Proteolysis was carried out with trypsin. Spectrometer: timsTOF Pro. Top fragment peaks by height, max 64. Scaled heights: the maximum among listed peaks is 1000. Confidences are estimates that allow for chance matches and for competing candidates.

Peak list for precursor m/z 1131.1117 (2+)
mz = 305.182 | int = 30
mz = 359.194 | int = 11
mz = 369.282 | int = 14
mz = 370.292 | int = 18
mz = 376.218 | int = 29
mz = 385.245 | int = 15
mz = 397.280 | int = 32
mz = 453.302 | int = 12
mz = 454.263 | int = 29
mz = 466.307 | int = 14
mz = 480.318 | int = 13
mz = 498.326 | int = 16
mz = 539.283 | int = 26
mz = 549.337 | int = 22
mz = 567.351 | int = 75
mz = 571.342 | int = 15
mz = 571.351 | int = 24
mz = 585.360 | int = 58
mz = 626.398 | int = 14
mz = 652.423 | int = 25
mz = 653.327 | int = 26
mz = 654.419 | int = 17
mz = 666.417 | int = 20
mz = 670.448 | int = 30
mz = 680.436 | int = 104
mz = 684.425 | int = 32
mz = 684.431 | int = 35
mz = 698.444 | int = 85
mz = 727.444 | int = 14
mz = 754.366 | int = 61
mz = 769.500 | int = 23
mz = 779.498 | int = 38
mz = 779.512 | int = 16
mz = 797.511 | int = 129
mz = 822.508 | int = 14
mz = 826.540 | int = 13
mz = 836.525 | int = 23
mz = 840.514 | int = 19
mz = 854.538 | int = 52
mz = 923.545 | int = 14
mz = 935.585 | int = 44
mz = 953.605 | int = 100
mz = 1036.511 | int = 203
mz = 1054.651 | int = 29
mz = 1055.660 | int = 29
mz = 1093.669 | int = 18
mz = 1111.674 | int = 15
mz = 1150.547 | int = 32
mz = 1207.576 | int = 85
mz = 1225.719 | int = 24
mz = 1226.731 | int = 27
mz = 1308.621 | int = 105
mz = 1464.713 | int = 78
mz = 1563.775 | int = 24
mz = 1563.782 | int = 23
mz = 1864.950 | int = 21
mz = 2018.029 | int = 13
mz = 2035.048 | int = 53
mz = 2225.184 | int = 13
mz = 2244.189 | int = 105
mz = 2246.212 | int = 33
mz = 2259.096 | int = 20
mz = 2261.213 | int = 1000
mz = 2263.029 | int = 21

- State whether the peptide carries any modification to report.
  No, none.

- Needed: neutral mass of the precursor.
  The expression (m/z − 1.00728) × 2 evaluates to 2260.209 Da.

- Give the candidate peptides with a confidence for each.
  IIGITSIVGVTGNPGQTNYAASK
How sure: 99%
Other contenders: nothing close

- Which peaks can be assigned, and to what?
  305.18: y3 | 359.19: y4-17 | 376.22: y4 | 385.25: int IGIT | 397.28: b4 | 480.32: b5-18 | 498.33: b5 | 539.28: y5 | 567.35: b6-18 | 585.36: b6 | 653.33: y6 | 670.45: a7 | 680.44: b7-18 | 698.44: b7 | 754.37: y7 | 779.50: b8-18 | 797.51: b8 | 826.54: a9 | 836.53: b9-18 | 854.54: b9 | 935.59: b10-18 | 953.61: b10 | 1036.51: y10 | 1054.65: b11 | 1055.66: b11 iso1 | 1093.67: b12-18 | 1111.67: b12 | 1150.55: y11 | 1207.58: y12 | 1225.72: b13 | 1226.73: b13 iso1 | 1308.62: y13 | 1464.71: y15 | 1563.78: y16 | 1864.95: y19 | 2018.03: y21-17 | 2035.05: y21 | 2261.21: prec